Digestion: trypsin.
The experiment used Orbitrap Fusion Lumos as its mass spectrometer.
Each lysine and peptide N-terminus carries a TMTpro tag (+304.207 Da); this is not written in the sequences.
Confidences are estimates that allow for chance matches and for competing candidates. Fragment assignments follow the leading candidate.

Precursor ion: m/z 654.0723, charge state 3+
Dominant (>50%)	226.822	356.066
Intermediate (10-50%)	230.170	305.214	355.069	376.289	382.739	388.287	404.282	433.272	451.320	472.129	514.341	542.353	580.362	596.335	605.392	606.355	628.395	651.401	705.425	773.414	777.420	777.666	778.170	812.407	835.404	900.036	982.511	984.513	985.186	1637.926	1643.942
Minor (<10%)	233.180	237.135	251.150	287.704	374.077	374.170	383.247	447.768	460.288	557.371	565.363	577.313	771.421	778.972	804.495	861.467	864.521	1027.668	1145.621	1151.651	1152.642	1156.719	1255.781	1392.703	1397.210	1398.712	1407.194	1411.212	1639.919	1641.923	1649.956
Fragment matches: y1 +K (451.320); y4 +GSK (1027.668); y4^2 (514.341); y5 +E (1156.719); y6 +V (1255.781); y6^2 (628.395); y8^2 +W(ox)V (778.972); b1 +V (404.282); b2 +W(ox) (606.355); b3 +V (705.425); b4 +V (804.495); a1 (376.289); tag ion (305.214)
Rank 1: VW(ox)VVEGSKK (prob. 0.90)
Modified residues: oxidation on W2
Calculated monoisotopic mass: 1959.1975 Da
Matched intensity: 20%
Cleavages seen: 6 of 8
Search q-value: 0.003
Order not shown by the fragments: G6-K8